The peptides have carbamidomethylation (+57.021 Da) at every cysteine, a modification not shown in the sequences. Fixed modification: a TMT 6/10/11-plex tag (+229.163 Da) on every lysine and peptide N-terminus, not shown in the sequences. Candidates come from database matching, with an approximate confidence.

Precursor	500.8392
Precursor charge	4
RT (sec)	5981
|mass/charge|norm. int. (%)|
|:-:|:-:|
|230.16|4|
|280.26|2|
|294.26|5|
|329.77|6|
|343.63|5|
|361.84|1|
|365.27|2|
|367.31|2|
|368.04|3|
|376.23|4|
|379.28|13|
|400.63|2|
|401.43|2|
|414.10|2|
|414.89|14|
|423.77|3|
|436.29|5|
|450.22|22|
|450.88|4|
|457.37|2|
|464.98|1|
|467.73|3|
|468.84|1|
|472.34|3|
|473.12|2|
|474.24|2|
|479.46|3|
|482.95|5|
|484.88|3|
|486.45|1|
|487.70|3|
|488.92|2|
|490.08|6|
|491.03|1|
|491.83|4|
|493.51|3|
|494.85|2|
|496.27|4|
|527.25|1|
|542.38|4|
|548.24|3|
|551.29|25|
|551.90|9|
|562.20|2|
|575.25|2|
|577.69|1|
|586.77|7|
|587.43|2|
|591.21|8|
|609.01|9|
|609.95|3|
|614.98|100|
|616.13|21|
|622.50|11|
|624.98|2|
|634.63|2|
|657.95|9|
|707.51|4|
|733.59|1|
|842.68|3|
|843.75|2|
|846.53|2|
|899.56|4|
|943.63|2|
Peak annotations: 376.23 y1; 551.29 y6++; 622.50 y8++; 657.95 y9++; 707.51 y10++; 587.43 b1; 379.28 b3++; 414.89 b4++; 899.56 b5; 450.22 b5++
First choice: KVAAAPGTLKK, 0.99
PTMs: only the fixed ones; Theoretical neutral mass: 1999.3329 Da; Precursor mass error: -2.6 ppm; Share of listed intensity explained: 28%; Cleavages seen: 6 of 10; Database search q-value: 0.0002; Residues whose order the peaks leave open: P6-K10

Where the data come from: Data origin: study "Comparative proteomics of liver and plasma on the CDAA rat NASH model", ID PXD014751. The sample material stems from Rattus norvegicus. Recorded for this sample: strain: Han Wistar (RjHan:WI); time: 12 weeks on diet; diet: CDAA and CSAA animals mixed in one TMT plex. The proteins had been digested by trypsin. Fragmentation by CID; spectra measured on Orbitrap Fusion Lumos. Fragment tolerance: 0.5 m/z.